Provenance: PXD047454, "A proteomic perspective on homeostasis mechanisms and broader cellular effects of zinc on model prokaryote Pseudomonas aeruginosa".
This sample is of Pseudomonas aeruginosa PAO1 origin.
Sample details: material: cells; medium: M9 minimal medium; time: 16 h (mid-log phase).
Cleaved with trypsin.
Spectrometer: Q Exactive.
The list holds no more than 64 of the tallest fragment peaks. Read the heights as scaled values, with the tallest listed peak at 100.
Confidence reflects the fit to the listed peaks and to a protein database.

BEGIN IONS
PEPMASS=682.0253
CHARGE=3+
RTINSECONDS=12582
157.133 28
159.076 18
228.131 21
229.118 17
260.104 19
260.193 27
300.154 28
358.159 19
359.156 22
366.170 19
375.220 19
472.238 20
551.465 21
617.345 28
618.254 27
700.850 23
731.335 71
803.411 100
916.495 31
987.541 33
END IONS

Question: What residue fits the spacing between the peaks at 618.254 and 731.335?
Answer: That is a gap of 113.081, so it matches leucine or isoleucine (L/I) (residue mass 113.084).

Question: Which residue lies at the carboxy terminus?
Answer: Lysine, written K.

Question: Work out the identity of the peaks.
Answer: 260.193 [y2 +LK]; 375.220 [y3 +D]; 617.345 [y5 +LE]; 803.411 [y7 +DA]; 916.495 [y8 +I]; 987.541 [y9 +A]; 260.104 [b2 +MQ]; 618.254 [b5 +TEQ]; 731.335 [b6 +L]; 228.131 [int. VQ]; 229.118 [int. ID]; 300.154 [int. AID]; 358.159 [int. LED]; 359.156 [int. QTE]; 472.238 [int. TEQL]

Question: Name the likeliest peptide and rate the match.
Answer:
  MQTEQLVQVAIDALEDLK: 99%

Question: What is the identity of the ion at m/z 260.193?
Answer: mz=260.193; ion=y2; description=the last 2 residues (LK), charge 1+

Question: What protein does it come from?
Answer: Ribosomal silencing factor RsfS (rsfS, Q02SH2), residues 1 to 18.